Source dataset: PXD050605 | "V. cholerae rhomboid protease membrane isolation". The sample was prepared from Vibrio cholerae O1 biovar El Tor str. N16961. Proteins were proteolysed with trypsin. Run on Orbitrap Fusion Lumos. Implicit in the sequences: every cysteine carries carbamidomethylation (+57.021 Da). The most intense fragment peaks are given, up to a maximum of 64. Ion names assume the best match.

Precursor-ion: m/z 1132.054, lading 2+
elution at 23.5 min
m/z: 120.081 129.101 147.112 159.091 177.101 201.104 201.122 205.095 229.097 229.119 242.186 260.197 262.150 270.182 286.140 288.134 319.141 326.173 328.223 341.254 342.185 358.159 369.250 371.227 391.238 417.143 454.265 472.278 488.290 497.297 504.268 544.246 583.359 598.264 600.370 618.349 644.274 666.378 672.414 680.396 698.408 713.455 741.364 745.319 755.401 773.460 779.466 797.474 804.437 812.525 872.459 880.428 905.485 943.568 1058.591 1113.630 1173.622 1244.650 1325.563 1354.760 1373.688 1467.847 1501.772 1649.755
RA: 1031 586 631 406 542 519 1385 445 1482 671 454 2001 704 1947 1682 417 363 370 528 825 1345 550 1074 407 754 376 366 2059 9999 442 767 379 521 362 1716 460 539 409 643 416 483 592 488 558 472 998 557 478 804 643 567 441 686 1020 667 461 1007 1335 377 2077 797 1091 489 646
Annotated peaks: 147.112 is y1, 260.197 is y2, 391.238 is y3, 488.290 is y4, 672.414 is y6, 773.460 is y7, 943.568 is y9, 1058.591 is y10, 1173.622 is y11, 1244.650 is y12, 1373.688 is y13, 1501.772 is y14, 229.119 is b2, 286.140 is b3, 129.101 is y1-H2O, 242.186 is y2-H2O, 644.274 is b6-NH3, 745.319 is b7-NH3, 201.122 is a2, 319.141 is GFN internal, 342.185 is LPM internal, 120.081 is immonium F
What it could be:
#1 DLGFNNTQEADDGLTALPMLK, very high
Molecular formula: C97H155N25O35S
Bonds covered: 14 of 20
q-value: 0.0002
Taxon: Vibrio cholerae
Probably mixed in: VGLVVDTLIGQEEVVIKPLDK (2+, m/z 1132.66): 270.182 is b3, 369.250 is b4, 472.278 is y4, 600.370 is y5, 713.455 is y6, 797.474 is b8, 812.525 is y7, 1354.760 is y12, 1467.847 is y13